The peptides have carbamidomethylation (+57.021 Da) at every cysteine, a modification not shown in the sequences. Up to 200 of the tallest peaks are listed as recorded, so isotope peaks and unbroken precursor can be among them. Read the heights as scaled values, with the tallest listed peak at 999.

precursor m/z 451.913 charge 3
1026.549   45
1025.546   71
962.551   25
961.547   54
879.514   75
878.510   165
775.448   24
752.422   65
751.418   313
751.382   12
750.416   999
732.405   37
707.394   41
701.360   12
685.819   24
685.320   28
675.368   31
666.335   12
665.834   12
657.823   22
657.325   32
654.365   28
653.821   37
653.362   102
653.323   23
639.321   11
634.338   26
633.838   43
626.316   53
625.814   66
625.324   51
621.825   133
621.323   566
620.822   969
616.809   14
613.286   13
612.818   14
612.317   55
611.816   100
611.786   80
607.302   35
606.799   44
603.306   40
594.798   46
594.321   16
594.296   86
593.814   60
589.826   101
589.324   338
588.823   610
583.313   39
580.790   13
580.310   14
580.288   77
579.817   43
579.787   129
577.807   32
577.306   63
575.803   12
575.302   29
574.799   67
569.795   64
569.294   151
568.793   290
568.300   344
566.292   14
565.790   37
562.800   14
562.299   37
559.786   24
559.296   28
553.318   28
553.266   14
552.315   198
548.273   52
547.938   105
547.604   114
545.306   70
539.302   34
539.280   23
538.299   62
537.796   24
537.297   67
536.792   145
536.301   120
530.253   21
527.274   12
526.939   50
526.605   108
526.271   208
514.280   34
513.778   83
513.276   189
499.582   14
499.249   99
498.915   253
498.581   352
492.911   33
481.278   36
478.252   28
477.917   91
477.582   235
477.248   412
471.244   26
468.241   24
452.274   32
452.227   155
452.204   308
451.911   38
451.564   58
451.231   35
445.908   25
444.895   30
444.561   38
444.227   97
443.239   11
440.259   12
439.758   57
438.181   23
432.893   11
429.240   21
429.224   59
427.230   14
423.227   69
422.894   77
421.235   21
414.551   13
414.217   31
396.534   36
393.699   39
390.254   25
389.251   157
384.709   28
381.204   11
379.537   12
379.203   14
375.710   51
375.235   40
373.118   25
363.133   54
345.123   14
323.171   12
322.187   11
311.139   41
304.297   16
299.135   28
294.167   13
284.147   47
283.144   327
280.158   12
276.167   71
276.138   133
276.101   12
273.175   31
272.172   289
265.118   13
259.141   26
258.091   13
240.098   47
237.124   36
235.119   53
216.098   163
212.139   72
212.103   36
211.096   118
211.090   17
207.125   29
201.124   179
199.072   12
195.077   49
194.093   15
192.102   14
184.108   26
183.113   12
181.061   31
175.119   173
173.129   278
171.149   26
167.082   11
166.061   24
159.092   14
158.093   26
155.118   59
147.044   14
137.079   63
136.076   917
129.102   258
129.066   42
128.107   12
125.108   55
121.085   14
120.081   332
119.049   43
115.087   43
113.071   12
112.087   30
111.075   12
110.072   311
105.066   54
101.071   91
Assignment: LSQM[+15.9949]KPTYLTR (99%)
Intensity explained: 53%; Bonds covered: 10 of 10; Protein match: Kelch-like protein 11 (KLHL11, Q9NVR0); Position in protein: 294-304; Species: Homo sapiens; Precursor neutral mass: 1352.717 Da; Residues whose order the peaks leave open: none
Peaks accounted for: 101.071 (imm. Q), 112.087 (imm. R-NH3), 136.076 (imm. Y), 137.079 (imm. Y 13C), 158.093 (y1-NH3), 173.129 (a2), 175.119 (y1), 183.113 (b2-H2O), 201.124 (b2), 216.098 (internal-SQ), 237.124 (internal-TY-CO), 259.141 (y2-NH3), 265.118 (internal-TY), 276.101 (internal-QM[+15.9949]), 276.138 (internal-M[+15.9949]K), 276.167 (y2), 345.123 (internal-SQM[+15.9949]-H2O), 363.133 (internal-SQM[+15.9949]), 375.710 (y6(2+)), 389.251 (y3), 390.254 (y3 13C), 414.217 (y10(3+)), 414.551 (y10(3+) 13C), 439.758 (y7(2+)), 440.259 (y7(2+) 13C), 445.908 (precursor-H2O(3+)), 451.911 (precursor(3+)), 481.278 (y8-CH4SO(2+)), 513.276 (y8(2+)), 513.778 (y8(2+) 13C), 514.280 (y8(2+) 13C2), 545.306 (y9-CH4SO(2+)), 552.315 (y4), 553.318 (y4 13C), 568.300 (y9-H2O(2+)), 568.793 (y9-NH3(2+)), 569.294 (y9-NH3(2+) 13C), 569.795 (y9-NH3(2+) 13C2), 577.306 (y9(2+)), 577.807 (y9(2+) 13C), 588.823 (y10-CH4SO(2+)), 589.324 (y10-CH4SO(2+) 13C), 589.826 (y10-CH4SO(2+) 13C2), 611.816 (y10-H2O(2+)), 612.317 (y10-H2O(2+) 13C), 612.818 (y10-H2O(2+) 13C2), 620.822 (y10(2+)), 621.323 (y10(2+) 13C), 621.825 (y10(2+) 13C2), 653.362 (y5), 654.365 (y5 13C), 701.360 (b6), 732.405 (y6-H2O), 750.416 (y6), 751.418 (y6 13C), 752.422 (y6 13C2), 878.510 (y7), 879.514 (y7 13C), 961.547 (y8-CH4SO), 962.551 (y8-CH4SO 13C), 1025.546 (y8), 1026.549 (y8 13C)

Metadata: Sample origin: Homo sapiens. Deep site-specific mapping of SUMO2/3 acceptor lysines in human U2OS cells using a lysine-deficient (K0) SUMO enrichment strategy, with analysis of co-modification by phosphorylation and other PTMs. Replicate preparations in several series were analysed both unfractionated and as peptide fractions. Sample conditions: strain: U2OS; material: cells; method: Q Exactive HF; fraction: F6. The enzyme used for digestion was trypsin. Fragment ions were generated by HCD.